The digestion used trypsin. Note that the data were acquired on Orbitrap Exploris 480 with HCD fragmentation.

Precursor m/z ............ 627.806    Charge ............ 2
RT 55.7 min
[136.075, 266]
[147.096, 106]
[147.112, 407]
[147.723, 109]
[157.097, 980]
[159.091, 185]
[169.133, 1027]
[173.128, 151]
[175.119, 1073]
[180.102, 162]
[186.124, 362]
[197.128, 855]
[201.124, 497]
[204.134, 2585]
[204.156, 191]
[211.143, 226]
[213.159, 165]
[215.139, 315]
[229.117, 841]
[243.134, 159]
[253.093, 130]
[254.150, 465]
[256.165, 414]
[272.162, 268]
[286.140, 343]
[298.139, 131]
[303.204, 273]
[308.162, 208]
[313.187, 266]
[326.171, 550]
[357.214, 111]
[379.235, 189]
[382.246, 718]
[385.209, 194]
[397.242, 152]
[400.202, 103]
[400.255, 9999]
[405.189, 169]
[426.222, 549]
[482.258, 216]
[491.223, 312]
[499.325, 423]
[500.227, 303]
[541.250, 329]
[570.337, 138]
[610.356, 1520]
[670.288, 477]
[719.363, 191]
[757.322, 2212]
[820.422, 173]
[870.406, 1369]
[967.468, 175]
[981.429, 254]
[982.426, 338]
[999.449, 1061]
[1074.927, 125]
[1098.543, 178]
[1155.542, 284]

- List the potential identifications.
    VGVELSEDNHR | high

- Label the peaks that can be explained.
  b2: 157.097
y1: 175.119
b3: 256.165
internal-GVE: 286.140
a4: 357.214
b4: 385.209
y3: 426.222
y8-18^2: 491.223
y8^2: 500.227
y4: 541.250
y5: 670.288
y6: 757.322
y7: 870.406
y8-18: 981.429
y8-17: 982.426
y8: 999.449
y10: 1155.542

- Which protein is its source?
  dTDP-4-dehydrorhamnose 3,5-epimerase (rfbC, Q1LJS1), residues 100 to 110.

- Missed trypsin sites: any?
  It has none.

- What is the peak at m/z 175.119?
  For m/z 175.119, the assignment is y1: the last residue (R), charge 1+.